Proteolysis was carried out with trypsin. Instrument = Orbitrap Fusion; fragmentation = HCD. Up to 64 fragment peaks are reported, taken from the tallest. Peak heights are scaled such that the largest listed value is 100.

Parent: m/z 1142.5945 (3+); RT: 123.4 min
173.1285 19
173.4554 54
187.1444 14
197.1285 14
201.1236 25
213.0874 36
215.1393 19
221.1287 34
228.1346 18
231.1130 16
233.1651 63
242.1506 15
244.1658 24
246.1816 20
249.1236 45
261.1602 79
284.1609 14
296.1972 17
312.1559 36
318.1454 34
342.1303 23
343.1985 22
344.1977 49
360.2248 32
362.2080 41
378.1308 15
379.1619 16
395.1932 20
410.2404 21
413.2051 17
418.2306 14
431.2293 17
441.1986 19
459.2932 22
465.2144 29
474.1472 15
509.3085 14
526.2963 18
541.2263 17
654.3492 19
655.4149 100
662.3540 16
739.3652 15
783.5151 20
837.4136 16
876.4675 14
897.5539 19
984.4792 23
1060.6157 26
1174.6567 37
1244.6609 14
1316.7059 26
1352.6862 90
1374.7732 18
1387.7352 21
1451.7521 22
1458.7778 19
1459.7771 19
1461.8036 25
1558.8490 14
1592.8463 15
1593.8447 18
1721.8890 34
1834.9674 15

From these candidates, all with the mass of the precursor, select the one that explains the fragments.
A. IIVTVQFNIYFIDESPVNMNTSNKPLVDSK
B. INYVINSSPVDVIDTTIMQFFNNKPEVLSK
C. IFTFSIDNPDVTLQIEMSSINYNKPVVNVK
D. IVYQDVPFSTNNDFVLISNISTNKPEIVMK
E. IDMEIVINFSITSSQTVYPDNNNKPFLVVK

The answer is C. The counts of b and y ions that match are 0 for A, 1 for B, 16 for C, 0 for D and 2 for E.

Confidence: secure
Ions assigned:
* 233.1651 = a2
* 246.1816 = y2
* 261.1602 = b2
* 296.1972 = int(PVV)
* 312.1559 = int(PDV)
* 343.1985 = y3-NH3
* 344.1977 = b3-H2O
* 360.2248 = y3
* 362.2080 = b3
* 410.2404 = int(PVVN)
* 413.2051 = int(PDVT)
* 459.2932 = y4
* 509.3085 = int(PVVNV)
* 654.3492 = int(PDVTLQ)
* 655.4149 = y6
* 783.5151 = y7
* 897.5539 = y8
* 1060.6157 = y9
* 1174.6567 = y10
* 1244.6609 = y22^2
* 1374.7732 = y12
* 1461.8036 = y13
* 1592.8463 = y14
* 1593.8447 = y14+i
* 1721.8890 = y15
* 1834.9674 = y16